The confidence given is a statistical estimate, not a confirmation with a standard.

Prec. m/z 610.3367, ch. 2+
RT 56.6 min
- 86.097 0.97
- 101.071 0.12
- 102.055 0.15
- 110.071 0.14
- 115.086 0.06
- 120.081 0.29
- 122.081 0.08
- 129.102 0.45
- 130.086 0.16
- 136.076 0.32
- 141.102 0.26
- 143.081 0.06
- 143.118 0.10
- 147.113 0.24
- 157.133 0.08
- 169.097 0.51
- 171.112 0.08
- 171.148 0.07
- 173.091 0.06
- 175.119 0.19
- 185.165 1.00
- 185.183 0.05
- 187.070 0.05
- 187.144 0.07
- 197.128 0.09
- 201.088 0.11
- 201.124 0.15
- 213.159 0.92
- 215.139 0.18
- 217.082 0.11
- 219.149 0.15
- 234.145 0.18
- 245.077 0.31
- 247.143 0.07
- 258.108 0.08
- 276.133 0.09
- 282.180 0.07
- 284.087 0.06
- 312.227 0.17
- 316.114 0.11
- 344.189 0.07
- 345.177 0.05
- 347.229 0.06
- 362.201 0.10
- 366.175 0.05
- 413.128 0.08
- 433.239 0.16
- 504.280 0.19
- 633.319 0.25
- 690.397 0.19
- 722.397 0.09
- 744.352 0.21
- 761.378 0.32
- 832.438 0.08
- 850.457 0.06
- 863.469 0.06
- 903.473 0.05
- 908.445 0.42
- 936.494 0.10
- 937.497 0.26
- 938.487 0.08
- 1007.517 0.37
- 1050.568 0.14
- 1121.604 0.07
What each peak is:
y1 +K: 147.113
y2 +S: 234.145
y3 +Q: 362.201
y4 +A: 433.239
y5 +A: 504.280
y6 +E: 633.319
y7 +Q: 761.378
y8 +F: 908.445
y9 +V: 1007.517
b2 +LV: 213.159
b3 +V: 312.227
y1-H2O: 129.102
y1-NH3: 130.086
y3-H2O: 344.189
y3-NH3: 345.177
y7-NH3: 744.352
a2: 185.165
internal AA-CO: 115.086
internal AA: 143.081
internal EA-CO: 173.091
internal EA: 201.088
internal VF-CO: 219.149
internal VF: 247.143
internal QE: 258.108
internal FQ: 276.133
imm L/I: 86.097
imm Q: 101.071
imm E: 102.055
imm F: 120.081
Match: LVVFQEAAQSK - near certain
Modifications: none
Theoretical neutral mass: 1218.6608 Da
Precursor error: -1.6 ppm
Matched intensity: 63%
Bond coverage: 9 of 10
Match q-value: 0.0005

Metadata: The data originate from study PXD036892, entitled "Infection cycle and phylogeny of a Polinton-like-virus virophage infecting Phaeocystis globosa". The study isolates and characterises a virophage (PgVV-14T) that co-infects the alga Phaeocystis globosa together with the giant virus PgV-14T. Proteomics was done on purified viral particles, a virophage-only lysate, and infected versus control cells at early, middle and late infection (4, 6 and 8 h). The digest was prepared with trypsin. Peptide fragmentation: HCD.